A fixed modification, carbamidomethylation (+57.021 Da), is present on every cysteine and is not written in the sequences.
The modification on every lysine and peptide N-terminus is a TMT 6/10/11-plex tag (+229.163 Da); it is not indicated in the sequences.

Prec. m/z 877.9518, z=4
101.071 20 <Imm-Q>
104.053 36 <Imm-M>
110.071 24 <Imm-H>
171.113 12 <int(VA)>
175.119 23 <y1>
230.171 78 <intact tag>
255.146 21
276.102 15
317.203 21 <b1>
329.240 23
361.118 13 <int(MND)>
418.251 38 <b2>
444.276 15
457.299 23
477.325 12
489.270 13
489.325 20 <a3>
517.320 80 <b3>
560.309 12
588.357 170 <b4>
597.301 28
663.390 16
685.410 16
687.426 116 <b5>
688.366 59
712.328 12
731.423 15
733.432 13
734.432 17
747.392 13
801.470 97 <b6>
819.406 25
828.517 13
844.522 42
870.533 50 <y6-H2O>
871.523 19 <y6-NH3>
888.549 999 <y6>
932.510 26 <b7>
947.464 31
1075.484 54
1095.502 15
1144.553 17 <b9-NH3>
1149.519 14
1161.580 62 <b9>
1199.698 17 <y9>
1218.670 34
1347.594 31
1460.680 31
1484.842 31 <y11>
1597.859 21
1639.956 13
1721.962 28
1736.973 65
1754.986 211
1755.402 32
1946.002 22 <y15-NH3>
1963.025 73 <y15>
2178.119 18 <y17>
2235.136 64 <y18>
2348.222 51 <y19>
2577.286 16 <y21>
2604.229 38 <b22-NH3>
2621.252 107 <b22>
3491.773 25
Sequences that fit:
#1 STVAVNMNDLGSQPHEDREPVDPTTKGR (0.99)
Modified residues: only the fixed ones; Calculated mass: 3507.7782 Da; Mass error: -0.0 ppm; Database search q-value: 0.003; Taxon: Homo sapiens; Observed mass: 3507.778 Da; Residues whose order the peaks leave open: N8-D9, S12-Q13, P14-D17, R18-E19, P20-D22, P23-G27

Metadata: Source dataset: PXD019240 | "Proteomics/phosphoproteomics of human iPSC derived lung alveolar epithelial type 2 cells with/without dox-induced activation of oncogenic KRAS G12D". Material from Homo sapiens was analysed. Sample conditions: strain: iPSC line with NKX2-1 GFP and SFTPC tdTomato reporters; material: iPSC-derived alveolar epithelial type 2 cells; genotype: doxycycline-inducible KRAS G12D in AAVS1; extract: whole proteome; tmt mix: doxycycline vs vehicle. The proteins were cleaved with trypsin. Measured on Q Exactive HF-X. Processing: isotope clusters collapsed and converted to charge 1; other peaks left as measured.